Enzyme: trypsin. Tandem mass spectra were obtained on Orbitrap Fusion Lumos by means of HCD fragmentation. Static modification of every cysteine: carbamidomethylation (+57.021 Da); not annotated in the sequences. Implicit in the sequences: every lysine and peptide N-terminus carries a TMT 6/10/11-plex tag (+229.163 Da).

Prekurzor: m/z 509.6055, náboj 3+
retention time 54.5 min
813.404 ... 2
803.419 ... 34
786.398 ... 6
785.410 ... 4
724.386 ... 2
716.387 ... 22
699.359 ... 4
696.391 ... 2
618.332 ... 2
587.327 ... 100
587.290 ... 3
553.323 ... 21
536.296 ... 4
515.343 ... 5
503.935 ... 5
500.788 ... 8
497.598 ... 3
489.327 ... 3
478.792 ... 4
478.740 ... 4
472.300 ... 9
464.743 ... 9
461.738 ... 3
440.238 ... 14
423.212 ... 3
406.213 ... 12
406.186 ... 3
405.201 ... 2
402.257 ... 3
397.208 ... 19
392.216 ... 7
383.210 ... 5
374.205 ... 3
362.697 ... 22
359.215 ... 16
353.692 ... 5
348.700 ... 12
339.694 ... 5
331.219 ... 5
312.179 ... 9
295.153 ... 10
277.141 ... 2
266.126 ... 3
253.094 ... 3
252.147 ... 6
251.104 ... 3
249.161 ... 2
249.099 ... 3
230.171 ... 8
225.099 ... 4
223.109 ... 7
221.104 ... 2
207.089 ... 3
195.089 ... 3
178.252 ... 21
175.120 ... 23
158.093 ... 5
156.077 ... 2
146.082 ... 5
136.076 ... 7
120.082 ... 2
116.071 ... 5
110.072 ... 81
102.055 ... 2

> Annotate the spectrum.
175.120 is y1 | 312.179 is y2 | 440.238 is y3 | 553.323 is y4 | 716.387 is y5 | 803.419 is y6 | 359.215 is b1 | 472.300 is b2 | 587.327 is b3 | 724.386 is b4 | 362.697 is b4 2+ | 406.213 is b5 2+ | 158.093 is y1-NH3 | 295.153 is y2-NH3 | 423.212 is y3-NH3 | 536.296 is y4-NH3 | 699.359 is y5-NH3 | 785.410 is y6-H2O | 786.398 is y6-NH3 | 461.738 is y7-H2O 2+ | 353.692 is b4-H2O 2+ | 397.208 is b5-H2O 2+ | 478.740 is b6-H2O 2+ | 331.219 is a1 | 696.391 is a4 | 207.089 is int(HS-H2O) | 223.109 is int(SY-CO) | 225.099 is int(HS) | 251.104 is int(SY) | 253.094 is int(N[+0.9840]H) | 266.126 is int(QH) | 102.055 is immonium E | 110.072 is immonium H | 136.076 is immonium Y | 230.171 is intact tag

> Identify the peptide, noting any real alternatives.
* EIN[+0.9840]HSYLQHR	99%

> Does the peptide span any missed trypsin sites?
No site was missed.